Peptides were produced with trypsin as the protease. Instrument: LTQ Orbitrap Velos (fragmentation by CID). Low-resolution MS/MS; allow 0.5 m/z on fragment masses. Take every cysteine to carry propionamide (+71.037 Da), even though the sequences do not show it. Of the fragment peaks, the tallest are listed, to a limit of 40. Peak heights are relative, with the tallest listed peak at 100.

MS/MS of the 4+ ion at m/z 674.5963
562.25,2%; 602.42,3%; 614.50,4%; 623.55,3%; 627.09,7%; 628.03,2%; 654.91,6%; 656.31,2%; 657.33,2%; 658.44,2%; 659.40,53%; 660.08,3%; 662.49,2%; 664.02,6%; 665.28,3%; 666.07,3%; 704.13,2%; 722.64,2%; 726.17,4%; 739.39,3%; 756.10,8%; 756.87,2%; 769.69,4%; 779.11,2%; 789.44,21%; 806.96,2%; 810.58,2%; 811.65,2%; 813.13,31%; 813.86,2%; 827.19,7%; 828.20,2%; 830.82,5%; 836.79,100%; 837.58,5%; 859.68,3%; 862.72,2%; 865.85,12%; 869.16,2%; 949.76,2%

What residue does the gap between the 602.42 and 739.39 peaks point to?
A residue mass of 137.06, that of histidine (H), matches the observed gap of 136.97.

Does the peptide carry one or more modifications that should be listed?
No, none.

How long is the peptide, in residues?
Residues: 27.

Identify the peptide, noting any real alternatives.
TSAAVRPDSSADSVVEEALAHGLAVSR
Confidence in the match: very high

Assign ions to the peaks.
602.42 = y6, 739.39 = y7, 789.44 = y23+++, 813.13 = y24+++, 836.79 = y25+++, 865.85 = y26+++

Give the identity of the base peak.
Ion y25+++ is the peak at m/z 836.79: the last 25 residues (AAVRPDSSADSVVEEALAHGLAVSR), charge 3+.

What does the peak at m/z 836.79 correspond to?
The signal at m/z 836.79 corresponds to y25+++, namely the last 25 residues (AAVRPDSSADSVVEEALAHGLAVSR), charge 3+.

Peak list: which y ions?
y6, y7, y23, y24, y25 and y26.

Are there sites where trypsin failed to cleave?
There are none.